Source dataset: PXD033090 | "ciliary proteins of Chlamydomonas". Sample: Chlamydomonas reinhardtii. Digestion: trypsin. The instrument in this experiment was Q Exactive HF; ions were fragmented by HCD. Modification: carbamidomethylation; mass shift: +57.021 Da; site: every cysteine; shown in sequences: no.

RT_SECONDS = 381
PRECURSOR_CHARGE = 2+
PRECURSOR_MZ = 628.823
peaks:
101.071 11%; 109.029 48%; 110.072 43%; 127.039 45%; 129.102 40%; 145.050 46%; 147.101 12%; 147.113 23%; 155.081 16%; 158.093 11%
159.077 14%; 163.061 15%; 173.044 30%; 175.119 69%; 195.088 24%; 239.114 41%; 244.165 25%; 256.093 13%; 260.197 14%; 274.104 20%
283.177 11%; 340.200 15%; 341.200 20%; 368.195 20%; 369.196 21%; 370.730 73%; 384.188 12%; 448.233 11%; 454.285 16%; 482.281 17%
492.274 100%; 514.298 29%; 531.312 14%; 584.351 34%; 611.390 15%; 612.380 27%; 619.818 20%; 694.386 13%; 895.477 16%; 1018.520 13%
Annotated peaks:
175.12 → y1 +R
584.35 → y5
370.73 → y6++ +R
492.27 → y9++ +AGD
159.08 → b2 +AS
274.10 → b3 +D
158.09 → y1-NH3
895.48 → y8-NH3
256.09 → b3-H2O
619.82 → parent-H2O++
101.07 → immonium Q
First choice: ASDAGDRPLQAR (0.90)
Modified residues: none | Chemical formula: C50H85N19O19 | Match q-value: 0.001 | Protein: AAA+ ATPase domain-containing protein (CHLRE_06g297850v5, A0A2K3DQQ4) | Species: Chlamydomonas reinhardtii